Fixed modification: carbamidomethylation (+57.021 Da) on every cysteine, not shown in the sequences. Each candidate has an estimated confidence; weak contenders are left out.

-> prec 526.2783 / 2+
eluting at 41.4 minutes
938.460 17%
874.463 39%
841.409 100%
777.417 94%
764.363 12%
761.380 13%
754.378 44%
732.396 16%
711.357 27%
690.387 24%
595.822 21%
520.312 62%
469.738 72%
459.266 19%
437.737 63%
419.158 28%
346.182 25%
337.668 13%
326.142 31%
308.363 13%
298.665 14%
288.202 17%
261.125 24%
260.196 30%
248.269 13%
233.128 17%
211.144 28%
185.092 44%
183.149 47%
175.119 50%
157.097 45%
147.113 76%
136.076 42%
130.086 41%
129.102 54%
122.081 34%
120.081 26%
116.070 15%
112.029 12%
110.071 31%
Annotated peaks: 147.113 [y1+ +K] | 260.196 [y2+ +I] | 520.312 [y4+ +PY] | 754.378 [y6+ +SM(+15.99)] | 841.409 [y7+ +S] | 938.460 [y8+ +P] | 469.738 [y8++] | 211.144 [b2+ +LP] | 129.102 [y1-H2O+] | 130.086 [y1-NH3+] | 777.417 [y7-CH4SO+] | 874.463 [y8-CH4SO+] | 437.737 [y8-CH4SO++] | 183.149 [a2+] | 157.097 [int. PS-CO] | 185.092 [int. PS] | 233.128 [int. PY-CO] | 261.125 [int. PY] | 419.158 [int. PSSM(+15.99)] | 136.076 [imm Y]
Call: LPSSM(+15.99)PYIK
Chance of being right: 0.99
Modifications: oxidation on M5
Monoisotopic mass: 1050.5420 Da
Precursor mass error: +0.1 ppm
Share of listed intensity explained: 70%
Backbone bonds with an ion: 6 of 8
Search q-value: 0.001
Protein match: Extra-cytoplasmic Solute Receptor protein (bug, Q1LR19)
Protein's organism: Cupriavidus metallidurans
Peptide ends: one end was not made by the enzyme
Residues the ladder does not order: S4-M5, P6-Y7

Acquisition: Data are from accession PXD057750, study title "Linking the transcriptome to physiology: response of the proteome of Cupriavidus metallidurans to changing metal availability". Organism: Cupriavidus metallidurans CH34. Digestion was done with trypsin. Mass spectrometer: Orbitrap Exploris 480. Fragmentation method: HCD.